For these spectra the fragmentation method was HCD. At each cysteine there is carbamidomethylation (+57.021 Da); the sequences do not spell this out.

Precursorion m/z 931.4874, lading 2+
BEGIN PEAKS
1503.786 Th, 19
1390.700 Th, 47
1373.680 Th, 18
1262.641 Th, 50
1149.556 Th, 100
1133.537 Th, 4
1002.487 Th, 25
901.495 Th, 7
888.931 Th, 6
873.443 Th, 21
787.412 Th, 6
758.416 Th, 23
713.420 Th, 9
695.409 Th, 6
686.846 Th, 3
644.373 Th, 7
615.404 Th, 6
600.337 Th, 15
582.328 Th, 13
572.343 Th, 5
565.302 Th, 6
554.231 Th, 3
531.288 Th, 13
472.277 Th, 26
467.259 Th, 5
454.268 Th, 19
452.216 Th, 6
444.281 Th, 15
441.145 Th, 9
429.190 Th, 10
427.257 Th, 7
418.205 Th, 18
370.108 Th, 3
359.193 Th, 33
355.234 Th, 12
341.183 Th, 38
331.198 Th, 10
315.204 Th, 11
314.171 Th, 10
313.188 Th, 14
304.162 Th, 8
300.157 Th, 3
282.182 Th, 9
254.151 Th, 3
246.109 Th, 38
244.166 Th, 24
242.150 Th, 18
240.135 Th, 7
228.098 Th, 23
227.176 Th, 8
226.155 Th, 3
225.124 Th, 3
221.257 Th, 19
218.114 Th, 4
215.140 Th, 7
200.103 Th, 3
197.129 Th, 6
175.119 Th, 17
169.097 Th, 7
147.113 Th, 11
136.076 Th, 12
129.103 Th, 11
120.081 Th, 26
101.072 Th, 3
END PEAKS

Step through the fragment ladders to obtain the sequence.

The neutral mass of the precursor (m/z 931.4874, 2+) is 1860.960 Da.

y series, reading in from the C-terminus, initial value water plus a proton (19.018):
y1 175.119: +156.101 = R
y2 304.162: +129.043 = E
y3 418.205: +114.043 = N
y4 531.288: +113.083 = L/I
y5 644.373: +113.085 = L/I
y6 758.416: +114.043 = N
y7 873.443: +115.027 = D
y8 1002.487: +129.044 = E
y9 1149.556: +147.069 = F
y10 1262.641: +113.085 = L/I
y11 1390.700: +128.059 = Q
y12 1503.786: +113.086 = L/I
Mass difference, last y ion to MH+: 358.18 = a gap that this step does not resolve

Here is the b series, read from the N-terminus and starting from a proton (1.007):
b ion 246.109: +245.102 = perhaps M + N (order unknown)
b ion 359.193: +113.084 = L/I
b ion 472.277: +113.084 = L/I
b ion 600.337: +128.060 = Q
b ion 713.420: +113.083 = L/I

Putting the steps together: {245.102}LLQLFEDNLLNER. This is not a full sequence. Mass does not tell L from I, so L stands for either.

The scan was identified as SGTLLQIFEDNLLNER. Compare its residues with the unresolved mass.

The gap of 245.102 is SGT, calculated 245.101.
The whole peptide comes to 1860.958 Da, against 1860.960 measured.

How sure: almost certain, 99%
Ion assignments: 175.119 [y1+], 304.162 [y2+], 418.205 [y3+], 531.288 [y4+], 644.373 [y5+], 758.416 [y6+], 873.443 [y7+], 1002.487 [y8+], 1149.556 [y9+], 1262.641 [y10+], 1390.700 [y11+], 1503.786 [y12+], 246.109 [b3+], 359.193 [b4+], 472.277 [b5+], 600.337 [b6+], 713.420 [b7+], 1373.680 [y11-NH3+], 686.846 [y11-H2O++], 228.098 [b3-H2O+], 341.183 [b4-H2O+], 454.268 [b5-H2O+], 582.328 [b6-H2O+], 695.409 [b7-H2O+], 218.114 [a3+], 331.198 [a4+], 444.281 [a5+], 572.343 [a6+], 197.129 [internal-TL-H2O], 215.140 [internal-TL], 227.176 [internal-LL], 242.150 [internal-LQ], 355.234 [internal-LLQ], 101.072 [Imm-Q], 120.081 [Imm-F]